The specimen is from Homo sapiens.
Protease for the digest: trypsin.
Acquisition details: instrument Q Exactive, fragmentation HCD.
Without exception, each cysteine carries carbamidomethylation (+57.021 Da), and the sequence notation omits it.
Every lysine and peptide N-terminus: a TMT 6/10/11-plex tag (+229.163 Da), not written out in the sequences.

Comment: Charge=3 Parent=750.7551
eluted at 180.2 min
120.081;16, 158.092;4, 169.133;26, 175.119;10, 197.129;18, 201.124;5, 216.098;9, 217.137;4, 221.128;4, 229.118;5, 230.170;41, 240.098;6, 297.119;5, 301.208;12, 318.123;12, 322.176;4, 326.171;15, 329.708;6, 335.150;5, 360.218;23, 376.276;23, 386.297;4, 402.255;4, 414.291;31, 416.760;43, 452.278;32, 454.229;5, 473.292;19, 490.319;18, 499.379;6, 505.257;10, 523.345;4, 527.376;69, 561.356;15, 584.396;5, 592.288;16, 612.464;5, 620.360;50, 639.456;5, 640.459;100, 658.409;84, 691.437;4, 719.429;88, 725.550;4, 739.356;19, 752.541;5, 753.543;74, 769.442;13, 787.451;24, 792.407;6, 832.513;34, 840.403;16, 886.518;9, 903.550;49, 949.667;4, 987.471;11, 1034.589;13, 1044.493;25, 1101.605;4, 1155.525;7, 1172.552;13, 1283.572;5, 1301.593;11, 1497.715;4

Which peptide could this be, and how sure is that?
ALLLLPVEQGFTFSGICR
Confidence in the match: near certain

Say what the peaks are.
ion	m/z
imm. F	120.081
y1-17	158.092
y1	175.119
intact tag	230.170
b1	301.208
y2-17	318.123
int. PVE	326.171
y2	335.150
a2	386.297
b2	414.291
int. PVEQ	454.229
a3	499.379
y4	505.257
b3	527.376
y5	592.288
a4	612.464
b4	640.459
a5	725.550
y6	739.356
b5	753.543
y7	840.403
b7	949.667
y8	987.471
y9	1044.493
y10-17	1155.525
y10	1172.552
y11-18	1283.572
y11	1301.593
y13	1497.715
Probable second peptide in the scan: TAAFVLAMLSQVEPANK/3 at m/z 750.10, with y1 376.276, b2 402.255, b3 473.292, y2 490.319, y3 561.356, b4 620.360, y4 658.409, b5 719.429, y5 787.451, b6 832.513, y6 886.518, b7 903.550, b8 1034.589, y8 1101.605